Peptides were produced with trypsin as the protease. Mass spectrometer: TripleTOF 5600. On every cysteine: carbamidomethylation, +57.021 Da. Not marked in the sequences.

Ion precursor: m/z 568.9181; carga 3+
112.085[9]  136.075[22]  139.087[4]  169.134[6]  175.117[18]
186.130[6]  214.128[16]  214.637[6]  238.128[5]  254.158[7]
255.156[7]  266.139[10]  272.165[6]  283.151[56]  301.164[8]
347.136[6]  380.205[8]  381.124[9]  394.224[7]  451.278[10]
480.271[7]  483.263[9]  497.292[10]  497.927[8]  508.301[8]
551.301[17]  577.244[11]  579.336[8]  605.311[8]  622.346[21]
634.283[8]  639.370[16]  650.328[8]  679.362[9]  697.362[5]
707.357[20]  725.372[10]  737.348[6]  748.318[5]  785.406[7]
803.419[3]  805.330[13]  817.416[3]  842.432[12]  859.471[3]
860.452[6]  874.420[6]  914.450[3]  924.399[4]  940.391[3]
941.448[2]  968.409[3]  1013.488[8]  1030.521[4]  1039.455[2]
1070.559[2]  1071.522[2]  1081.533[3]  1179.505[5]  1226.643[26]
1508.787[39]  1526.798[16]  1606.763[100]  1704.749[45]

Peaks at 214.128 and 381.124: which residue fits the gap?
The gap is 166.996, which matches serine (S) with phosphorylation, residue mass 166.998.

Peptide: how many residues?
15 residues long.

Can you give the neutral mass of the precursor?
A neutral mass of 1703.732 Da follows from (m/z − 1.00728) × 3.

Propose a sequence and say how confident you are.
RGS(+79.97)PVGNGYAAS(+79.97)PRR (99%)

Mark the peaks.
112.085,imm(R-NH3)
136.075,imm(Y)
175.117,y1
186.130,a2
214.128,b2
214.637,y3^2
283.151,b3-H3PO4
380.205,b4-H3PO4
381.124,b3
497.292,y4-H3PO4
577.244,b5
634.283,b6
639.370,y6-H3PO4
650.328,b7-H3PO4
707.357,b8-H3PO4
737.348,y6
748.318,b7
805.330,b8
940.391,y8-NH3
941.448,b10-H3PO4
968.409,b9
1030.521,y10-H3PO4
1039.455,b10
1179.505,b12-H3PO4
1226.643,y12-H3PO4

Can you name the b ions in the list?
b2, b3, b5, b6, b7, b8, b9 and b10.

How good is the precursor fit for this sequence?
The expected m/z is 568.9171, making the error +1.8 ppm.

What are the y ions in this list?
y1, y3 and y6.